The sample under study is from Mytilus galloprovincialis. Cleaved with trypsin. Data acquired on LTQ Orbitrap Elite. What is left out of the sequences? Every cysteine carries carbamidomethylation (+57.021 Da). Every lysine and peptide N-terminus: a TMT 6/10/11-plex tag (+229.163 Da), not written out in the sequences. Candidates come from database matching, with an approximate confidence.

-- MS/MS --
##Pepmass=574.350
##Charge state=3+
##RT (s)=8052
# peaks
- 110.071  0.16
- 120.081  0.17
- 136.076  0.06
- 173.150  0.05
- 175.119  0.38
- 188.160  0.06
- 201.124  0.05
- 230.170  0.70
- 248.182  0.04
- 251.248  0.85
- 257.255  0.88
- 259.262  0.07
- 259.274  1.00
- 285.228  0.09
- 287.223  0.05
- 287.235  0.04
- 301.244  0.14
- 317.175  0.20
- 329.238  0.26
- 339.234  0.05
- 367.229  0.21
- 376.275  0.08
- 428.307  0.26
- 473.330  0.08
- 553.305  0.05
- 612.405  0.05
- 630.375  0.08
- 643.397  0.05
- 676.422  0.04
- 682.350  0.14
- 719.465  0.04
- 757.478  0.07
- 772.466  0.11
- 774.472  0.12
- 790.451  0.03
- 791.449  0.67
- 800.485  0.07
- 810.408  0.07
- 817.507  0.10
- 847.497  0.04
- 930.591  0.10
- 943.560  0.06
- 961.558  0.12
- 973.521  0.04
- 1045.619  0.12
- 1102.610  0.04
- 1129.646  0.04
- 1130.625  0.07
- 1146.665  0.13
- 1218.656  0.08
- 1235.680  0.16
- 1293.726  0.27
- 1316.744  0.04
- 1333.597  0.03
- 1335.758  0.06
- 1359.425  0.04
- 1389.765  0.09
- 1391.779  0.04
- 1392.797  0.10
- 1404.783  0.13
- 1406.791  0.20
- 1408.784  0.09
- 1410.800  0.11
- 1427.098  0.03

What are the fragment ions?
175.119 → y1 +R
817.507 → y5
930.591 → y6 +L
1045.619 → y7 +D
1146.665 → y8 +T
1293.726 → y9 +F
1392.797 → y10 +V
329.238 → b1 +V
428.307 → b2 +V
676.422 → b4 +FT
791.449 → b5 +D
961.558 → b7 +LG
630.375 → y3-NH3
800.485 → y5-NH3
1129.646 → y8-NH3
301.244 → a1
643.397 → internal GIKD
120.081 → imm F
230.170 → intact tag

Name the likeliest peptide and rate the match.
  VVFTDLGIKDR - firm, 99%

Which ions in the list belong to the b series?
b1, b2, b4, b5 and b7.